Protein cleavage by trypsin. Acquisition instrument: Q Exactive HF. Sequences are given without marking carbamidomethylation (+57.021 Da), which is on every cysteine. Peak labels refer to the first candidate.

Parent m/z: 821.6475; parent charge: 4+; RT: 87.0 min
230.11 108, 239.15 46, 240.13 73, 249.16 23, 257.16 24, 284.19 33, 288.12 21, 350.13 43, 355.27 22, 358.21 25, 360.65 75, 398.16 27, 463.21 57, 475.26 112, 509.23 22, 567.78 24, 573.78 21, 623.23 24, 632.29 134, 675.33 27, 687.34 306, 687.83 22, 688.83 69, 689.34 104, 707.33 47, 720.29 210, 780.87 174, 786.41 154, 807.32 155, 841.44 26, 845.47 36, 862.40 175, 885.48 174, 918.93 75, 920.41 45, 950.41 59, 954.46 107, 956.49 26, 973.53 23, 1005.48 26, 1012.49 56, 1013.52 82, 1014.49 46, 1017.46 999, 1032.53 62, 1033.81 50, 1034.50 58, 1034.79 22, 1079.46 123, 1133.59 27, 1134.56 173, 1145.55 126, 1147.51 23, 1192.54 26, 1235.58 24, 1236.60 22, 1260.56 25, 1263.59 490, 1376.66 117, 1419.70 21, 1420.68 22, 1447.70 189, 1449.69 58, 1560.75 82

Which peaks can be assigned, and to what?
230.11: internal TQ, 257.16: internal QK, 288.12: internal GET, 350.13: internal EGY, 358.21: internal TQK, 360.65: y6^2+, 463.21: y4, 509.23: y9^2+, 567.78: b10^2+, 623.23: y5, 632.29: b11^2+, 687.83: y12^2+, 688.83: b12^2+, 689.34: b12^2+ iso1, 720.29: y6, 780.87: y14^2+, 807.32: y7, 862.40: y15^2+, 918.93: y16^2+, 920.41: y8, 954.46: y17^2+, 1005.48: b9, 1017.46: y9, 1033.81: y27^3+, 1134.56: b10, 1145.55: y10, 1263.59: b11, 1376.66: b12, 1447.70: b13, 1560.75: y14

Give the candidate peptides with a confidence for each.
AISEGYRDLEEIAIYGETQKPISPCGACR (prob. 99%)
Another precursor seems to contribute: GAVKVEADANGWETFVVPDSVGGR/3 at m/z 820.74, with 475.26: y5, 687.34: y7, 786.41: y8, 841.44: b9, 885.48: y9, 1133.59: y11